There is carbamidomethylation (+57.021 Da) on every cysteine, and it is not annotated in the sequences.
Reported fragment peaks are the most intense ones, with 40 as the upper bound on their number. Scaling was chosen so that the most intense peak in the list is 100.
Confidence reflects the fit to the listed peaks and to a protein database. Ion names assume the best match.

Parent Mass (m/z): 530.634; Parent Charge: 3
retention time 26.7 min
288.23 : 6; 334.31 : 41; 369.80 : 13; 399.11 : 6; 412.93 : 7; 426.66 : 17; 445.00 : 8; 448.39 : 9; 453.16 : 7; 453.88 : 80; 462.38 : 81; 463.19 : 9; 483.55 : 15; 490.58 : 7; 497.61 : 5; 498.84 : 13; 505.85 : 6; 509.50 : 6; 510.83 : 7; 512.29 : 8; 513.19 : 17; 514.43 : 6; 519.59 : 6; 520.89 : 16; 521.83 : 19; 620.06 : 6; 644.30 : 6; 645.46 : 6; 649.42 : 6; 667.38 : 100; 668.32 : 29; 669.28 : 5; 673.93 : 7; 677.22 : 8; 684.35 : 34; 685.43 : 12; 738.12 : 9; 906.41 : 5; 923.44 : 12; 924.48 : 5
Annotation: 667.38 = y(7); 334.31 = y(7)^2; 369.80 = y(8)^2 +A; 453.88 = y(10)^2 +PA; 684.35 = b(7); 426.66 = b(9)^2 +PA; 923.44 = b(10) +A; 462.38 = b(10)^2; 510.83 = b(11)^2 +P; 673.93 = b(15)^2; 649.42 = y(7)-H2O; 445.00 = y(10)-H2O^2; 668.32 = y(7)+i; 685.43 = b(7)+i; 924.48 = b(10)+i
Putative peptide: VNKAEAAPAAPSPAAPK
Estimated confidence: 90%
Mods: none; Chemical formula: C70H116N20O22; Intensity explained: 68%; Cleavages seen: 5 of 16; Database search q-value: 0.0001; Precursor neutral mass: 1588.880 Da; Order not shown by the fragments: V1-A7, P8-A9, S12-A15, P16-K17

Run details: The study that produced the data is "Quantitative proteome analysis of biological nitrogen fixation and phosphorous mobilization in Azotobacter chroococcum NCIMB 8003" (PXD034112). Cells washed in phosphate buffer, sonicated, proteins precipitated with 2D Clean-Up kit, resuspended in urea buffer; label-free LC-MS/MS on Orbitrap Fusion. Recorded for this sample: organism: Azotobacter chroococcum; strain: NCIMB 8003; material: cells. Digest: trypsin. MS2 spectra: CID, acquired on Orbitrap Fusion. Fragment m/z values are accurate only to about 0.5.